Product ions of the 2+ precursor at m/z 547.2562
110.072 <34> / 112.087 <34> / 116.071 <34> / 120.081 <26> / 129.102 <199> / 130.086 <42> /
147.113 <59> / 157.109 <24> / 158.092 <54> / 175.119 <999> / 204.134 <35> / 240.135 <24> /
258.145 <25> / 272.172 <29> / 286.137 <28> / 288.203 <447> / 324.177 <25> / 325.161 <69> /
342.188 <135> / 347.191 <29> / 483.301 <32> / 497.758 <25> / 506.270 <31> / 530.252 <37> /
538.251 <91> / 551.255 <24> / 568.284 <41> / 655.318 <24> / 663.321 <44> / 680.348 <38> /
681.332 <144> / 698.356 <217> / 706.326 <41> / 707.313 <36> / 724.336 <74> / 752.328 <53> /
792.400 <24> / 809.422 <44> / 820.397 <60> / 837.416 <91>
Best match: QGRPESC(+47.98)LR - fairly high
Mods: trioxidation on C7
Elemental formula: C41H72N16O17S
Precursor mass error: -0.3 ppm
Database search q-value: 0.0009
From protein: Solute carrier family 22 member 6 (Slc22a6, Q8VC69)
Order not shown by the fragments: Q1-R3, P4-E5
Annotation: 112.087 -> Imm-R-NH3; 157.109 -> y1-H2O; 158.092 -> a2; 175.119 -> y1; 288.203 -> y2; 324.177 -> b3-H2O; 325.161 -> b3-NH3; 342.188 -> b3; 538.251 -> precursor-H2O 2+; 551.255 -> b5-NH3; 568.284 -> b5; 655.318 -> b6; 752.328 -> y6

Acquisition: The sample was obtained from Mus musculus. Conditions of this sample: genotype: wild type; material: kidney; extract: integral membrane fraction (carbonate-extracted); time: adult. Protein cleavage by trypsin.